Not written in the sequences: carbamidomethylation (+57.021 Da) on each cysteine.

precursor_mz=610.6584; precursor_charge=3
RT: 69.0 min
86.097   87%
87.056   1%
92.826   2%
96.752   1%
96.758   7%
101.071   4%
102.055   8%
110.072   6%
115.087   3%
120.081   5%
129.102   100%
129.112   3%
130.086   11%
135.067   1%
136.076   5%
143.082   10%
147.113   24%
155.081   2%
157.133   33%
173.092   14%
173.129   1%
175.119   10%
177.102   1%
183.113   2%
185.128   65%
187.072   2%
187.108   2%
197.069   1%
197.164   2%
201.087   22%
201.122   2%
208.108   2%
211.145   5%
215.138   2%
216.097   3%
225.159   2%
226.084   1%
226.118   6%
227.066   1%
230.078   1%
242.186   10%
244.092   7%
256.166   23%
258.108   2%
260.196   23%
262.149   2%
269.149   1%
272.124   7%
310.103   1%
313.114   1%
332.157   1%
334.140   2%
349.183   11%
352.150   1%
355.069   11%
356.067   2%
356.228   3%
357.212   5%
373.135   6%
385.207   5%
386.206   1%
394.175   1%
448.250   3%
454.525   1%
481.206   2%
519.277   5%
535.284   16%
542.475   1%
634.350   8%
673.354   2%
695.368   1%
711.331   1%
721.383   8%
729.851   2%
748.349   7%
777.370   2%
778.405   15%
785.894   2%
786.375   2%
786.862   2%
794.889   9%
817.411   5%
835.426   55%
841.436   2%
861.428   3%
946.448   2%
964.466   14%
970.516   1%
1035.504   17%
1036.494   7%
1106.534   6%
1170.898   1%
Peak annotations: y1+ +K at 147.113, y2+ +I at 260.196, y5+ +GSD at 519.277, y7+ +ND at 748.349, y8+ +I at 861.428, y12++ at 673.354, y14++ +NE at 794.889, b2+ +LK at 242.186, b3+ +N at 356.228, b7+ at 841.436, b14++ at 785.894, y1-H2O+ at 129.102, y1-NH3+ at 130.086, y3-H2O+ at 357.212, y14-NH3++ at 786.375, b2-NH3+ at 225.159, b14-NH3++ at 777.370, int(NEE) at 373.135, Imm-L/I at 86.097, Imm-N at 87.056, Imm-E at 102.055
Proposed peptides:
- LKNEEINKINDGSDIK [99%]
Intensity explained: 40% | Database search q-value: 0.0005 | Measured neutral mass: 1828.953 Da
Probably mixed in: IAAEGGSVSVSSR (2+, m/z 610.32): y1+ at 175.119, b2+ at 185.128, b3+ at 256.166, y2+ at 262.149, y3+ at 349.183, b4+ at 385.207, y4+ at 448.250, y5+ at 535.284, y6+ at 634.350, y7+ at 721.383, y8+ at 778.405, y9+ at 835.426, y10+ at 964.466, y11+ at 1035.504

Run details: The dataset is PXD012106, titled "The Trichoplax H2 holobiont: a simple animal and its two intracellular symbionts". Species sampled: Trichoplax sp. H2. Metaproteomics of whole Trichoplax H2 animals hosting two intracellular bacterial symbionts. Pooled samples of 10 or 30 individuals were analysed to characterise symbiont physiology. No experimental contrast between conditions is designed. Protease: trypsin. The spectra come from Q Exactive, and fragmentation was by HCD.